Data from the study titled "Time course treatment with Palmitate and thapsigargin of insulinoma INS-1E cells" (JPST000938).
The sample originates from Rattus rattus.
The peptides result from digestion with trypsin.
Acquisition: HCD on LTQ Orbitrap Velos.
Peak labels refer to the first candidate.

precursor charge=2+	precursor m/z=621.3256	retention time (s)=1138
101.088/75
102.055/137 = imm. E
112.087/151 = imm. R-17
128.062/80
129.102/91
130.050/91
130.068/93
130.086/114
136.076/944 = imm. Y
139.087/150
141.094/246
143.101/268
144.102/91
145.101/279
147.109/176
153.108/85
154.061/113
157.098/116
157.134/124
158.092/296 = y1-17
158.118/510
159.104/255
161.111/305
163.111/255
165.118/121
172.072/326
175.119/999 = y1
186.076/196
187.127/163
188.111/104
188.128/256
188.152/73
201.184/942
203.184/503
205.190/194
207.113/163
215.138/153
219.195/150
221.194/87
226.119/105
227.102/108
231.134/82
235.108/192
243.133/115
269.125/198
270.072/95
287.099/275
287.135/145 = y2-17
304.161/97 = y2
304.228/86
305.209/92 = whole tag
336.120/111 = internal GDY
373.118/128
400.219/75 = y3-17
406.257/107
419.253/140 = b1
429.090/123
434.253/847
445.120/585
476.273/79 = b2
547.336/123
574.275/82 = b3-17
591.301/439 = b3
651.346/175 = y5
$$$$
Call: [iTRAQ8plex]-NGDYALER (prob. 99%)
PTMs: an iTRAQ 8-plex tag on the N-terminus
Precursor error: +0.9 ppm
Matched intensity: 28%
Cleavages seen: 5 of 7
From protein: Sarcosine dehydrogenase, mitochondrial (Sardh, Q64380)
Residues the ladder does not order: Y4-L6